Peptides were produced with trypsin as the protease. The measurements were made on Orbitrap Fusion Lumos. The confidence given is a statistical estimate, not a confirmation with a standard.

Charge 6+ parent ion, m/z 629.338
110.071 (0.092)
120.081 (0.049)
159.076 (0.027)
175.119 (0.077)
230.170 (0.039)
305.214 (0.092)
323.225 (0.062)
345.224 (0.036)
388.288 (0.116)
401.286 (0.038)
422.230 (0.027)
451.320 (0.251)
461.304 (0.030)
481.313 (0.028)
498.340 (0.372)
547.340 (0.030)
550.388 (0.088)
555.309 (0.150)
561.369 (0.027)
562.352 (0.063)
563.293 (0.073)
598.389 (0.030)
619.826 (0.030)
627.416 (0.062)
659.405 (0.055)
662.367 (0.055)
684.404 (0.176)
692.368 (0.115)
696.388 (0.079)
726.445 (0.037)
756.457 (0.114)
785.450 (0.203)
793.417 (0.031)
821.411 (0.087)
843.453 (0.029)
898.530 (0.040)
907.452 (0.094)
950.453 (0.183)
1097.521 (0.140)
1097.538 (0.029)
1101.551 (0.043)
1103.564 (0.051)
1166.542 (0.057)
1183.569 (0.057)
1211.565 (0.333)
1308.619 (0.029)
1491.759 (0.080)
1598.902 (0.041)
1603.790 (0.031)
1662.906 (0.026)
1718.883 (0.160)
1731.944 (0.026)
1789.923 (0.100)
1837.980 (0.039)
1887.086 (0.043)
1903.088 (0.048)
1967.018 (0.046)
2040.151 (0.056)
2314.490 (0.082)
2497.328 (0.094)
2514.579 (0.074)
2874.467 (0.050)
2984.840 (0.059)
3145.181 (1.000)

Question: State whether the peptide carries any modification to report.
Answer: Yes, a TMTpro tag on the N-terminus, a TMTpro tag on K10, oxidation on M13 and a TMTpro tag on K14.

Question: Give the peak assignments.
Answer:
110.071,imm(H)
120.081,imm(F)
175.119,y1
305.214,intact tag
401.286,y3
481.313,y4-NH3
498.340,y4
555.309,b2
627.416,PPK[+304.2071] internal
659.405,PK[+304.2071]E internal
684.404,y6
692.368,b3
756.457,PPK[+304.2071]E internal
785.450,y7
793.417,a4
821.411,b4
898.530,y8
907.452,PM[+15.9949]K[+304.2071]DD internal
950.453,b5
1097.521,b6
1097.538,b13-NH3 2+
1183.569,a7
1211.565,b7
1308.619,b8
1789.923,b23-H2O 2+
1837.980,b10
1967.018,b11

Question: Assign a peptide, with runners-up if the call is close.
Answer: [+304.2071]-SYHEEFNPPK[+304.2071]EPM[+15.9949]K[+304.2071]DDITGEPLIR (0.99)